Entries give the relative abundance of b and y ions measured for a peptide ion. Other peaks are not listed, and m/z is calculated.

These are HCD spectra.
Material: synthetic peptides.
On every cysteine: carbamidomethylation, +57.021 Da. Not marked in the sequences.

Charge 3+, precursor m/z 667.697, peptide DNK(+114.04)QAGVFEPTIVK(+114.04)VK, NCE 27
147.113 3 "y1"
230.077 3 "b2"
246.181 4 "y2"
364.670 2 "b6^2+"
414.204 4 "b7^2+"
449.790 89 "y7^2+"
472.215 8 "b3"
487.738 3 "b8^2+"
488.319 15 "y3"
514.311 2 "y8^2+"
552.259 4 "b9^2+"
587.388 28 "y4"
587.845 2 "y9^2+"
600.274 5 "b4"
665.890 1 "y11^2+"
671.311 5 "b5"
700.472 18 "y5"
728.332 8 "b6"
801.519 16 "y6"
827.401 29 "b7"
886.507 3 "y14^2+"
898.572 100 "y7"
974.469 13 "b8"
1027.615 9 "y8"
1103.512 16 "b9"
1174.683 7 "y9"
1301.612 1 "b11"

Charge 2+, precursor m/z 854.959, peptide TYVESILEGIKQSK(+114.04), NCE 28
261.156 27 "y1"
265.118 66 "b2"
348.188 25 "y2"
364.187 30 "b3"
476.246 12 "y3"
493.229 21 "b4"
580.261 17 "b5"
604.341 61 "y4"
608.848 3 "y10^2+"
673.370 9 "y11^2+"
693.345 17 "b6"
717.425 16 "y5"
722.904 24 "y12^2+"
774.447 86 "y6"
804.436 4 "y13^2+"
806.429 11 "b7"
903.489 65 "y7"
935.472 8 "b8"
992.494 10 "b9"
1016.573 100 "y8"
1105.578 7 "b10"
1129.658 21 "y9"
1216.690 38 "y10"
1345.732 30 "y11"
1361.731 10 "b12"
1444.801 13 "y12"
1448.763 9 "b13"

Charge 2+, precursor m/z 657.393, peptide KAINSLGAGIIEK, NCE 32
147.113 61 "y1"
200.139 35 "b2"
276.155 81 "y2"
313.223 47 "b3"
378.224 3 "b8^2+"
389.239 68 "y3"
406.735 8 "b9^2+"
427.266 10 "b4"
463.277 6 "b10^2+"
502.324 10 "y4"
514.298 15 "b5"
519.819 2 "b11^2+"
559.345 32 "y5"
627.382 24 "b6"
630.382 19 "y6"
684.404 11 "b7"
687.404 100 "y7"
755.441 15 "b8"
800.488 45 "y8"
812.462 63 "b9"
887.520 61 "y9"
925.547 92 "b10"
1001.563 87 "y10"
1038.631 35 "b11"
1114.647 61 "y11"
1167.673 21 "b12"
1185.684 55 "y12"

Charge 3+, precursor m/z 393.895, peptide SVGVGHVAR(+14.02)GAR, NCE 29
175.119 4 "y1"
187.108 8 "b2"
244.129 4 "b3"
303.178 2 "y3"
322.204 1 "y6^2+"
390.733 3 "y7^2+"
419.244 24 "y8^2+"
468.778 6 "y9^2+"
497.289 100 "y10^2+"
546.823 2 "y11^2+"
837.480 1 "y8"

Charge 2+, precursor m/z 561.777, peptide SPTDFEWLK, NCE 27
147.113 15 "y1"
185.092 31 "b2"
260.197 7 "y2"
286.140 5 "b3"
401.167 7 "b4"
446.276 10 "y3"
469.735 5 "y7^2+"
518.261 100 "y8^2+"
548.235 2 "b5"
575.319 9 "y4"
677.278 3 "b6"
722.387 23 "y5"
837.414 29 "y6"
863.357 3 "b7"
938.462 51 "y7"
976.441 2 "b8"
1035.515 3 "y8"